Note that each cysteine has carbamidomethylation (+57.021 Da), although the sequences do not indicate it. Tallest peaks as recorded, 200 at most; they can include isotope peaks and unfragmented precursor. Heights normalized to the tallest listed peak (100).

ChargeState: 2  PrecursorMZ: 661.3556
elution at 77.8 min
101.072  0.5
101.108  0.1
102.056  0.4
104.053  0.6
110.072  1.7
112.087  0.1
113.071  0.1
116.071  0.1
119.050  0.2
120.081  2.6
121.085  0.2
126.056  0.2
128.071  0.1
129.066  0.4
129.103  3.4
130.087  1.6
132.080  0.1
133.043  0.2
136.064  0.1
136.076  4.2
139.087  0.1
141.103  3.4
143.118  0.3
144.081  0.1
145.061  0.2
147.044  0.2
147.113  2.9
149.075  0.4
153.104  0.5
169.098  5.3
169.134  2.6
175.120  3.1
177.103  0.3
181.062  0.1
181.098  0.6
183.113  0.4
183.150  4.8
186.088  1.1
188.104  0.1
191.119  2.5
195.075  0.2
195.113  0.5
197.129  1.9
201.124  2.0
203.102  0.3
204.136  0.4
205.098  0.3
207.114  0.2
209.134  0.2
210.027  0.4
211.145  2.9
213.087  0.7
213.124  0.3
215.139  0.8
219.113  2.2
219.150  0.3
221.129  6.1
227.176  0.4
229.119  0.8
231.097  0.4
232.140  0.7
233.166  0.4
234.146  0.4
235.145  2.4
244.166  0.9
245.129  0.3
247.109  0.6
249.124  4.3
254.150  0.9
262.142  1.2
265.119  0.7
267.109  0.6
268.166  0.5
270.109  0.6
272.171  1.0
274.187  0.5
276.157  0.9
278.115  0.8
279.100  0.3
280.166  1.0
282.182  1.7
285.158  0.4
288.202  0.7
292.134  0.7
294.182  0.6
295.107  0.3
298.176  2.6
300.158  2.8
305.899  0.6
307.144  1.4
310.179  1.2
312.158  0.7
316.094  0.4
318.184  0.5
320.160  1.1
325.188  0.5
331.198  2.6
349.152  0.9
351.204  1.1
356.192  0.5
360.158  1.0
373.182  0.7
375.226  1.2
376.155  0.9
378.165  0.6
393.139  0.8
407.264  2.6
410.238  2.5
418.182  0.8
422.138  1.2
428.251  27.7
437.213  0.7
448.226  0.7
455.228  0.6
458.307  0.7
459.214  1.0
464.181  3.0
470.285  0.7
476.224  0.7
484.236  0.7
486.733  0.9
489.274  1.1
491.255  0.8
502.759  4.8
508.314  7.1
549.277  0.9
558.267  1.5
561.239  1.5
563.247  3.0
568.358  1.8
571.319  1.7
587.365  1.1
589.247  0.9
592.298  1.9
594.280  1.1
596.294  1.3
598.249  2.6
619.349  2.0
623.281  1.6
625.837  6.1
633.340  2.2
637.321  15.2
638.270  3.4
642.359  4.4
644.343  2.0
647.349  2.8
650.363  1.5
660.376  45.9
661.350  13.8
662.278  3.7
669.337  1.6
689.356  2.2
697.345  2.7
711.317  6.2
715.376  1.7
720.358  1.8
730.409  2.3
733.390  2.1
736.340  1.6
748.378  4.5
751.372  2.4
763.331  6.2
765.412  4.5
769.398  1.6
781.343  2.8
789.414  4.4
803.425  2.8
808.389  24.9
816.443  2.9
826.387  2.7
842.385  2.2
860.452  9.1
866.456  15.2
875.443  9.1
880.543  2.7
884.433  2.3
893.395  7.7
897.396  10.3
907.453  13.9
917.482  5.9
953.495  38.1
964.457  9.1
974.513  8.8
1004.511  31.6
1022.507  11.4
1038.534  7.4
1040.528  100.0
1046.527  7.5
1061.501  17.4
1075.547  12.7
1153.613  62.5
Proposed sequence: APLSSTQETFLK
Match confidence: 0.99
Modifications: none
Chemical formula: C59H96N14O20
Bond coverage: 9 of 11
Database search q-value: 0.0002
Source protein: DnaK family domain containing protein (BN1205_012935, A0A125YRM9)
Protein's organism: Toxoplasma gondii
Precursor neutral mass: 1320.697 Da
Identified fragments: 1040.528 is y9, 1153.613 is y10, 953.495 is y8, 866.456 is y7, 661.350 is prec^2, 508.314 is y4, 221.129 is int. TF-CO, 625.837 is y11^2, 169.098 is b2, 183.150 is int. PL-CO, 765.412 is y6, 249.124 is int. TF, 141.103 is a2, 129.103 is y1-H2O, 211.145 is int. PL, 147.113 is y1, 298.176 is int. PLS, 407.264 is y3, 120.081 is imm. F, 201.124 is int. LS, 619.349 is y5-H2O, 282.182 is b3, 130.087 is y1-NH3, 351.204 is b4-H2O, 280.166 is int. PLS-H2O, 360.158 is int. ETF-H2O, 491.255 is int. ETFL, 213.087 is int. ET-H2O, 378.165 is int. ETF, 101.072 is imm. Q, 231.097 is int. ET, 183.113 is int. LS-H2O, 102.056 is imm. E, 203.102 is int. ET-CO, 121.085 is imm. F iso1, 101.108 is imm. K
Likely interfering peptide: AFVDYNAIPPSK, 2+, precursor 661.35. Ions: 219.113 is b2, 234.146 is y2, 318.184 is b3, 331.198 is y3, 428.251 is y4, 1004.511 is y9

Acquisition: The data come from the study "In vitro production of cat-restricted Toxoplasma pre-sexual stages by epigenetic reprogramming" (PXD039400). Species in the dataset: Homo sapiens and Toxoplasma gondii RH. Experimental condition: strain: RH AP2XII-1 mAID / AP2XI-2 mAID; material: infected human foreskin fibroblast cells; genotype: AP2XII-1 and AP2XI-2 conditional double knockdown (auxin-inducible degron); treatment: indole-3-acetic acid (AP2 depletion); time: 48 h; medium: DMEM with 10% fetal bovine serum. Protease: trypsin. Note that the instrument was Q Exactive HF.